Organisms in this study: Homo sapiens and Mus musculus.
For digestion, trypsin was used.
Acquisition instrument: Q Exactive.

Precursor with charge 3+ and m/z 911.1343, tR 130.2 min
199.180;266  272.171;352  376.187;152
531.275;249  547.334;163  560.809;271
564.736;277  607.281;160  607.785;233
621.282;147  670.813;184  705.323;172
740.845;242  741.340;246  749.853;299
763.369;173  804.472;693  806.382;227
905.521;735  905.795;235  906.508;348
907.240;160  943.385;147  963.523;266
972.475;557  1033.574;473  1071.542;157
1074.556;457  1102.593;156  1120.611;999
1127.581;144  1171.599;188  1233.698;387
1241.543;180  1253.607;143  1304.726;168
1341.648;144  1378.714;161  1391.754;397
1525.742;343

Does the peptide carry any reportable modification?
None to report.

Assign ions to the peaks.
- y2, 272.17
- y4, 547.33
- y10 2+, 560.81
- b10 2+, 564.74
- b11 2+, 621.28
- b12 2+, 670.81
- b13-H2O 2+, 705.32
- b14-H2O 2+, 740.85
- b14-NH3 2+, 741.34
- b14 2+, 749.85
- y7, 804.47
- b15 2+, 806.38
- y8, 905.52
- b7, 943.39
- y19 2+, 963.52
- y9, 1033.57
- y10-H2O, 1102.59
- y10, 1120.61
- y11, 1233.70
- b11, 1241.54
- y12, 1304.73
- y13, 1391.75

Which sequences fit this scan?
MMKNDWHGGAIVSALSQTGSLFKPR
Probability correct: 99%

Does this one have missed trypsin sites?
1, namely after K3.

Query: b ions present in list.
b7, b10, b11, b12, b14 and b15.

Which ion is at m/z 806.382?
The ion at m/z 806.382 is b15 2+, corresponding to the first 15 residues (MMKNDWHGGAIVSAL), charge 2+.